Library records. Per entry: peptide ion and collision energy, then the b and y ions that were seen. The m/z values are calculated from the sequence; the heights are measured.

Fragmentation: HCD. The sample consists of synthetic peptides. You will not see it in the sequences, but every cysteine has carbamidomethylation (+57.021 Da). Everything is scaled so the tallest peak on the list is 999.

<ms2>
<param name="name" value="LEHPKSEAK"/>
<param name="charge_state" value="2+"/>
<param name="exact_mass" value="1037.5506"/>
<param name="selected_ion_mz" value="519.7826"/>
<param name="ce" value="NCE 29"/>
<m_z>147.113 218.150 243.134 330.190 380.193 398.719 434.225 463.241 562.320 659.372 796.431 821.415 892.452 925.474</m_z>
<relInt>180 280 70 10 460 999 60 120 30 869 210 170 100 20</relInt>
<annotation>"y1" "y2" "b2" "y6^2" "b3" "y7^2" "y4" "y8^2" "y5" "y6" "y7" "b7" "b8" "y8"</annotation>
</ms2>

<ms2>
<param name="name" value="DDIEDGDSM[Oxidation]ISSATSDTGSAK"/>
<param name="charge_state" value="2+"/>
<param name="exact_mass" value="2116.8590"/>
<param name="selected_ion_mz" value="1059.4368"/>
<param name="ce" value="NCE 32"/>
<m_z>147.113 218.150 231.061 305.182 344.145 362.203 463.251 473.188 578.278 665.310 760.263 766.358 837.395 924.427 1011.459 1124.543 1271.578 1358.610 1473.637 1530.659 1645.686</m_z>
<relInt>100 90 150 70 220 170 290 90 160 280 70 340 220 400 999 350 80 130 60 130 70</relInt>
<annotation>"y1" "y2" "b2" "y3" "b3" "y4" "y5" "b4" "y6" "y7" "b7" "y8" "y9" "y10" "y11" "y12" "y13" "y14" "y15" "y16" "y17"</annotation>
</ms2>

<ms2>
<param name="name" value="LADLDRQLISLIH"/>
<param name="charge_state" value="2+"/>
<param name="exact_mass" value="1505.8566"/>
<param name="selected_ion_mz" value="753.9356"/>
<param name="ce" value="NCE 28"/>
<m_z>156.077 185.128 269.161 300.155 382.245 463.259 469.277 490.306 519.801 528.266 563.317 582.361 604.362 619.859 661.875 684.367 925.510 979.605 1038.594 1125.626 1238.710 1351.794</m_z>
<relInt>999 20 240 30 40 30 130 50 30 20 120 30 120 20 30 20 60 30 140 90 290 659</relInt>
<annotation>"y1" "b2" "y2" "b3" "y3" "b8^2" "y4" "y8^2" "b9^2" "b5" "b10^2" "y5" "y10^2" "b11^2" "y11^2" "b6" "b8" "y8" "b9" "b10" "b11" "b12"</annotation>
</ms2>

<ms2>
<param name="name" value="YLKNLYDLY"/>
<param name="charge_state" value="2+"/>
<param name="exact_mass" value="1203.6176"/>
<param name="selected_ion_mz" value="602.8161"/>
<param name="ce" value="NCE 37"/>
<m_z>182.081 277.155 295.165 405.250 455.737 519.293 632.377 795.440 910.467 928.477 1023.551</m_z>
<relInt>999 170 230 60 30 400 320 70 260 70 30</relInt>
<annotation>"y1" "b2" "y2" "b3" "b7^2" "b4" "b5" "b6" "b7" "y7" "b8"</annotation>
</ms2>

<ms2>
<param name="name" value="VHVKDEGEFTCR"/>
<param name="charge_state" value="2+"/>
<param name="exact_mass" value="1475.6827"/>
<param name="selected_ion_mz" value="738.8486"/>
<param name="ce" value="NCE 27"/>
<m_z>175.119 237.135 336.203 464.298 579.325 583.266 620.785 689.314 769.330 898.372 1013.399 1141.494 1240.563</m_z>
<relInt>80 999 609 60 90 80 220 629 240 200 380 659 759</relInt>
<annotation>"y1" "b2" "b3" "b4" "b5" "y4" "y10^2" "y11^2" "y6" "y7" "y8" "y9" "y10"</annotation>
</ms2>

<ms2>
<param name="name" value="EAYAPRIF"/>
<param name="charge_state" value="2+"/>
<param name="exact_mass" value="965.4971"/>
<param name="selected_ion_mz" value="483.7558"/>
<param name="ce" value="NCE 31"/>
<m_z>166.086 201.087 266.666 364.150 435.271 532.324 603.361 766.425 837.462</m_z>
<relInt>80 90 50 30 20 999 390 340 30</relInt>
<annotation>"y1" "b2" "y4^2" "b3" "y3" "y4" "y5" "y6" "y7"</annotation>
</ms2>

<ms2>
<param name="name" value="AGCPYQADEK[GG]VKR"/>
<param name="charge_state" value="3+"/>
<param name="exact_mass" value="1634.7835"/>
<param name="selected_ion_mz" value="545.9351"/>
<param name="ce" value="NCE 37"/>
<m_z>129.066 175.119 289.096 303.214 322.714 387.235 402.282 444.749 480.267 544.296 549.213 625.828 644.420 674.354 754.370 773.463 888.490 959.527 1087.585 1250.649 1347.702</m_z>
<relInt>220 360 390 140 30 50 160 40 180 170 30 400 200 639 20 380 470 999 609 280 30</relInt>
<annotation>"b2" "y1" "b3" "y2" "y4^2" "y5^2" "y3" "y6^2" "y7^2" "y8^2" "b5" "y9^2" "y4" "y10^2" "y11^2" "y5" "y6" "y7" "y8" "y9" "y10"</annotation>
</ms2>